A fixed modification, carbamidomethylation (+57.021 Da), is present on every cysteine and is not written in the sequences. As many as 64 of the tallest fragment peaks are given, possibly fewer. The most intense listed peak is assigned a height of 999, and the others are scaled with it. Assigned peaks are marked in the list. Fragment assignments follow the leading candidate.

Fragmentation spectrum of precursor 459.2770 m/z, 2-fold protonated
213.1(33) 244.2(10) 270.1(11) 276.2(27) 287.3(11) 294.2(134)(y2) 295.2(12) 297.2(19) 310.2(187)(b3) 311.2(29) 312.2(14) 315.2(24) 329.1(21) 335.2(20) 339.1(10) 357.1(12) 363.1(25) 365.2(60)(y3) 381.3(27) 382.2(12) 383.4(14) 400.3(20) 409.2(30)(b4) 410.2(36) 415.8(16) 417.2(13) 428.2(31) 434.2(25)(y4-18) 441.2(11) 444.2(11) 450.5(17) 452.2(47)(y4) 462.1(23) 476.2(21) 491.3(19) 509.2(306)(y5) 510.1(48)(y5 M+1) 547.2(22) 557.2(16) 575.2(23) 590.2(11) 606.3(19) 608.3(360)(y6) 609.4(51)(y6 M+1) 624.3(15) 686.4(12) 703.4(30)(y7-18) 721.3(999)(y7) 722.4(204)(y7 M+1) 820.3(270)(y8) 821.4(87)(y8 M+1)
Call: PVLVGSAFK
Reliability: 0.99
Modified residues: none
Chemical formula: C44H72N10O11
Backbone bonds with an ion: 7 of 8
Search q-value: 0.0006
Source protein: Elongation factor G (fusA, P80868)
Residues: 255-263
Termini: one end was not made by the enzyme

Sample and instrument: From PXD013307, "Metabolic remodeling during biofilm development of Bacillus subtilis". The biological source of the sample is Bacillus subtilis subsp. subtilis NCIB 3610 = ATCC 6051 = DSM 10. The sample: strain: NCIB 3610; material: pellicle biofilm cells; time: 28 h. The peptides come from proteins digested with trypsin. The fragments were produced by HCD. Fragment masses are of low resolution, good to about 0.5 m/z.